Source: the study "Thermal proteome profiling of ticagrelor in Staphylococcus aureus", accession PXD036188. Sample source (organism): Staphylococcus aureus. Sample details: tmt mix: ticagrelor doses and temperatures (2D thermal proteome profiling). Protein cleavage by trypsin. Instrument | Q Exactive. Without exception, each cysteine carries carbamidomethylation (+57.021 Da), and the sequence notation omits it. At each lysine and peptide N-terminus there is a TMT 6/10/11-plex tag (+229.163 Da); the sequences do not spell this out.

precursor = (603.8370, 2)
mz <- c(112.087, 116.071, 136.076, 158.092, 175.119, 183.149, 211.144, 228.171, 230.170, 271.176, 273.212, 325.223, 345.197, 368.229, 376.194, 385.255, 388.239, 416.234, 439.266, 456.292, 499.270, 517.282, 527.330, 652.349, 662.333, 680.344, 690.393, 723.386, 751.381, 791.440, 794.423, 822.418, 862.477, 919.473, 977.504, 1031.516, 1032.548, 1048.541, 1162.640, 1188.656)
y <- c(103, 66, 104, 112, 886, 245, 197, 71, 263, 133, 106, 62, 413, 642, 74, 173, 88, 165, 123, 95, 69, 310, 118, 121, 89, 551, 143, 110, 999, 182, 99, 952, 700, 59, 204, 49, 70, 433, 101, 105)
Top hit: DATYAAPLR, 0.99
PTMs: only the fixed ones
Bond coverage: 8 of 8
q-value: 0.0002
Order not shown by the fragments: none
Fragment ions:
m/z 112.087: imm R-NH3
m/z 136.076: imm Y
m/z 158.092: y1-NH3
m/z 175.119: y1
m/z 183.149: PL-CO internal
m/z 211.144: PL internal
m/z 230.170: intact tag
m/z 271.176: y2-NH3
m/z 345.197: b1
m/z 368.229: y3-NH3
m/z 385.255: y3
m/z 388.239: a2
m/z 416.234: b2
m/z 439.266: y4-NH3
m/z 456.292: y4
m/z 499.270: b3-H2O
m/z 517.282: b3
m/z 527.330: y5
m/z 652.349: a4
m/z 662.333: b4-H2O
m/z 680.344: b4
m/z 690.393: y6
m/z 723.386: a5
m/z 751.381: b5
m/z 791.440: y7
m/z 794.423: a6
m/z 822.418: b6
m/z 862.477: y8
m/z 919.473: b7
m/z 1032.548: b8